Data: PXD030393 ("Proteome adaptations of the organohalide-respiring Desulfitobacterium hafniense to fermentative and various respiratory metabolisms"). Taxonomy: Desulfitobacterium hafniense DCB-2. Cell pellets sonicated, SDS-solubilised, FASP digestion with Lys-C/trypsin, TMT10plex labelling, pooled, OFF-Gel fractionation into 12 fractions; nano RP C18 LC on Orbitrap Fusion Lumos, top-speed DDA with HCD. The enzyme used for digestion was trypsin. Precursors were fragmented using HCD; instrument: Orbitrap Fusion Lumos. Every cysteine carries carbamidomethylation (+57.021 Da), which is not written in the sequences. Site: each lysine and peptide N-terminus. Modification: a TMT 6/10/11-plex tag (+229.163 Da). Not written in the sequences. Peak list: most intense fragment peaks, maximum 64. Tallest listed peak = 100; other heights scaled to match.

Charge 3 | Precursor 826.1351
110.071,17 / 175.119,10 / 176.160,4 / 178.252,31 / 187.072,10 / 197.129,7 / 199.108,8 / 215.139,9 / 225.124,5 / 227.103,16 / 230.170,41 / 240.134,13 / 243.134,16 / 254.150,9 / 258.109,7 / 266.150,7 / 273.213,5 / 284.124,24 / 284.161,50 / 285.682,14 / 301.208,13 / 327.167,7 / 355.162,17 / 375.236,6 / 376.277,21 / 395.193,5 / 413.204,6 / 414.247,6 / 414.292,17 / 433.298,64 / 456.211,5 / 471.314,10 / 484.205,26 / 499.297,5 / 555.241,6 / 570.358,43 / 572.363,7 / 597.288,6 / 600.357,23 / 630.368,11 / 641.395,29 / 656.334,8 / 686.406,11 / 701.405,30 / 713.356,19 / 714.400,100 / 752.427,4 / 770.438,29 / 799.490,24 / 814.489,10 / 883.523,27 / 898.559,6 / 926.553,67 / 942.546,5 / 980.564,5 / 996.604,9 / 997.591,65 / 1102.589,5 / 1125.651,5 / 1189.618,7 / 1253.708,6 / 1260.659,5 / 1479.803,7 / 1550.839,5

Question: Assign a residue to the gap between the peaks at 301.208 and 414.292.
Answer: The gap comes to 113.084. The residue that fits is leucine or isoleucine (L/I), residue mass 113.084.

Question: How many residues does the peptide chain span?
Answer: Length: 20 residues.

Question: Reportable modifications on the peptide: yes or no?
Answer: No modifications to list.

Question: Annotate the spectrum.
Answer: 376.277 -> y1; 433.298 -> y2; 570.358 -> y3; 285.682 -> y3(2+); 641.395 -> y4; 770.438 -> y5; 883.523 -> y6; 996.604 -> y7; 1125.651 -> y8; 1253.708 -> y10; 1479.803 -> y12; 1550.839 -> y13; 301.208 -> b1; 414.292 -> b2; 471.314 -> b3; 600.357 -> b4; 714.400 -> b5; 926.553 -> b7; 997.591 -> b8; 752.427 -> y5-H2O; 980.564 -> b8-NH3; 273.213 -> a1; 572.363 -> a4; 686.406 -> a5; 898.559 -> a7; 187.072 -> int(GE); 199.108 -> int(PE-CO); 215.139 -> int(EI-CO); 225.124 -> int(EI-H2O); 227.103 -> int(PE); 243.134 -> int(EI); 258.109 -> int(EGA); 284.124 -> int(PEG); 355.162 -> int(APEG); 484.205 -> int(PEGAE); 597.288 -> int(PEGAEI); 110.071 -> imm H; 230.170 -> tag ion

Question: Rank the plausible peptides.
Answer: {"ALGENLVAPEGAEIIEAHGK": "99%"}

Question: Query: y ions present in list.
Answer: y1, y2, y3, y4, y5, y6, y7, y8, y10, y12 and y13.

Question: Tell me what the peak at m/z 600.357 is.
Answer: Identity of m/z 600.357: b4 - the first 4 residues (ALGE), charge 1+.

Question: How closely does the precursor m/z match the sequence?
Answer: Since the calculated m/z is 826.1319, the error works out to +3.9 ppm.

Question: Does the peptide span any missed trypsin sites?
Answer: Missed cleavages: none.